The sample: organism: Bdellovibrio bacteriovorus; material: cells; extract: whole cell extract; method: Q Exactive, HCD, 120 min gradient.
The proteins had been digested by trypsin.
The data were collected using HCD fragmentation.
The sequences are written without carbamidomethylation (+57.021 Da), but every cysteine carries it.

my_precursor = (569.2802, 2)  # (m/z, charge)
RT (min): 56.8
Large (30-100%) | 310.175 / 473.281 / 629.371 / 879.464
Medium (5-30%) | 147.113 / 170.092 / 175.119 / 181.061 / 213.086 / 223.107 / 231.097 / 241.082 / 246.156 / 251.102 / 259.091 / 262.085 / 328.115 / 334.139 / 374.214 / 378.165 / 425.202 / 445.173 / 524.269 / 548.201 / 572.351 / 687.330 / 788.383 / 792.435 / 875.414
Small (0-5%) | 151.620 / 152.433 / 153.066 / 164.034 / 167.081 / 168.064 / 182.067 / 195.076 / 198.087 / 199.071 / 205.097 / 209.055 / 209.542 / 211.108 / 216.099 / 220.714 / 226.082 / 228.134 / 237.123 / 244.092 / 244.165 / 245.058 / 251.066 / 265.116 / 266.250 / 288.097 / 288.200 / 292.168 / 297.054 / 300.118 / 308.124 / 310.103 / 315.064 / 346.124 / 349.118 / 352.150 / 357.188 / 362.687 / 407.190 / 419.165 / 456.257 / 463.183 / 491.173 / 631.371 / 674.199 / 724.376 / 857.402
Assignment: EESYGVVQAR
Match confidence: firm, 99%
Chemical formula: C48H76N14O18 | Matched intensity: 53% | Backbone bonds with an ion: 8 of 9 | Protein: Uncharacterized protein (Bd0274, Q6MR27) | Species: Bdellovibrio bacteriovorus | Residues the ladder does not order: none
Matched peaks: 175.119 y1, 223.107 int. SY-CO, 228.134 int. VQ, 231.097 a2, 241.082 b2-H2O, 246.156 y2, 251.102 int. SY, 259.091 b2, 308.124 int. SYG, 328.115 b3-H2O, 346.124 b3, 357.188 y3-NH3, 374.214 y3, 407.190 int. SYGV, 456.257 y4-NH3, 473.281 y4, 491.173 b4-H2O, 548.201 b5-H2O, 572.351 y5, 629.371 y6, 792.435 y7, 879.464 y8
Probably mixed in: NM[Oxidation]STYVDYK/2 at m/z 568.75, with 147.113 y1, 262.085 b2, 310.175 y2, 349.118 b3, 425.202 y3, 524.269 y4, 687.330 y5, 788.383 y6, 875.414 y7